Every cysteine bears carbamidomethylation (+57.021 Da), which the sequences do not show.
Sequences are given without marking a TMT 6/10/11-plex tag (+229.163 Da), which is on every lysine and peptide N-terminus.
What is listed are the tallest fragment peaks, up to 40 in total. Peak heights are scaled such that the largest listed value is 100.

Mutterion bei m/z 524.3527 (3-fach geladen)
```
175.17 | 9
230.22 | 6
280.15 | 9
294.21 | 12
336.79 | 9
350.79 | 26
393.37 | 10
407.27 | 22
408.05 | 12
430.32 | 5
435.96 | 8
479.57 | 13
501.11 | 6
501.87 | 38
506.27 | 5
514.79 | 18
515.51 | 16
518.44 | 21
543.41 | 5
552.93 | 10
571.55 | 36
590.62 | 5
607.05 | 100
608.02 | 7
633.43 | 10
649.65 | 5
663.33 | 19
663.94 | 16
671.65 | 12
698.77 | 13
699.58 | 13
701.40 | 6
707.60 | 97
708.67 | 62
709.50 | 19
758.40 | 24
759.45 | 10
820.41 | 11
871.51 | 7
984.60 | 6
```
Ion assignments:
m/z 175.17: y1 +R
m/z 430.32: y4 +ALA
m/z 543.41: y5 +L
m/z 701.40: y7 +SA
m/z 758.40: y8 +G
m/z 871.51: y9 +L
m/z 984.60: y10 +L
m/z 294.21: b1^2 +K
m/z 350.79: b2^2 +L
m/z 407.27: b3^2 +L
m/z 435.96: b4^2 +G
m/z 479.57: b5^2 +S
m/z 514.79: b6^2 +A
m/z 571.55: b7^2 +L
m/z 607.05: b8^2 +A
m/z 663.33: b9^2 +L
m/z 518.44: precursor-18^3
m/z 759.45: y8 iso1
Candidate sequences:
#1 KLLGSALALAR (firm, 99%)
Precursor error: +1.7 ppm
Cleavages seen: 10 of 10
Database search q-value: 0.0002
Residues the ladder does not order: none

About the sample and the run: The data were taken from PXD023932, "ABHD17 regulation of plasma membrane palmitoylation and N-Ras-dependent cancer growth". Material from Homo sapiens was analysed. Sample details: strain: OCI-AML3; material: cells. The peptides come from proteins digested with trypsin. Fragmentation type: CID. Fragment masses are of low resolution, good to about 0.5 m/z.